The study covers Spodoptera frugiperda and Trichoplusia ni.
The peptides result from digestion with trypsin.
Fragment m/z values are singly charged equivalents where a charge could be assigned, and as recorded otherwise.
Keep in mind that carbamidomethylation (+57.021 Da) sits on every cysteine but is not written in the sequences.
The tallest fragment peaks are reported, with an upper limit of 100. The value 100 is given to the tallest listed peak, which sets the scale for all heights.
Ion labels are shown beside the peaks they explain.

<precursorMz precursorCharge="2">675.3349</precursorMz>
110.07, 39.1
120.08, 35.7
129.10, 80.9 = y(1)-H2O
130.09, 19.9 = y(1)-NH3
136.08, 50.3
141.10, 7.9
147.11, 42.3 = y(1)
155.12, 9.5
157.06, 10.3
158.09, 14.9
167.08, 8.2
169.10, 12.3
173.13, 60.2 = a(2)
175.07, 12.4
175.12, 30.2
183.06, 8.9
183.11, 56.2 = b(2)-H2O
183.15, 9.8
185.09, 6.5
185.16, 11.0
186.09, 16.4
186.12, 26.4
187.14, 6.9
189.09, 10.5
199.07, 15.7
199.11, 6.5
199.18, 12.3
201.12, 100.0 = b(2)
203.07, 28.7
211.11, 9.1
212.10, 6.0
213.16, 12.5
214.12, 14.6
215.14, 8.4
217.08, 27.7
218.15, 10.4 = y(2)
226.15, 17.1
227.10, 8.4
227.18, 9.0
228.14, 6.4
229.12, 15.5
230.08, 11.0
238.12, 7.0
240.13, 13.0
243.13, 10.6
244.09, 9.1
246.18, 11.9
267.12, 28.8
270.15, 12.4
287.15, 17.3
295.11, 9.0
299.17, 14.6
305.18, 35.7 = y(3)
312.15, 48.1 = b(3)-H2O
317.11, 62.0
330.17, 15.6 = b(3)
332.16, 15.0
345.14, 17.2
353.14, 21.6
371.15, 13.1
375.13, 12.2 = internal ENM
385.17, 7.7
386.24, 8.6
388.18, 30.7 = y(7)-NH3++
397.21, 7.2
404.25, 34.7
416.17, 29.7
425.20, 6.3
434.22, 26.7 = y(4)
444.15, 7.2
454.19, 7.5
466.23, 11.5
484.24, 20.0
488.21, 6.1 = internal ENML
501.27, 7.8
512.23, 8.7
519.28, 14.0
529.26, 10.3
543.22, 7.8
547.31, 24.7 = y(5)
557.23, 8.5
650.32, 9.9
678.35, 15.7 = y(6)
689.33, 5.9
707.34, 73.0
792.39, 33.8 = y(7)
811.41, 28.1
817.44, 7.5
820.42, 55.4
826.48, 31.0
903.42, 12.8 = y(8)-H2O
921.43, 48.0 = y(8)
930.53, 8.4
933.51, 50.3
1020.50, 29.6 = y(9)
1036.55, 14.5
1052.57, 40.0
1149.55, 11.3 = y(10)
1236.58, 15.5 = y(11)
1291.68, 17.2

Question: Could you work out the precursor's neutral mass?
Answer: Neutral mass = 2 × (m/z − 1.00728) = 1348.655 Da.

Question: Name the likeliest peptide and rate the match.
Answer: LSEVENMLESAK
Confidence: secure, 99%

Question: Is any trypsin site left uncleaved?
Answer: Zero.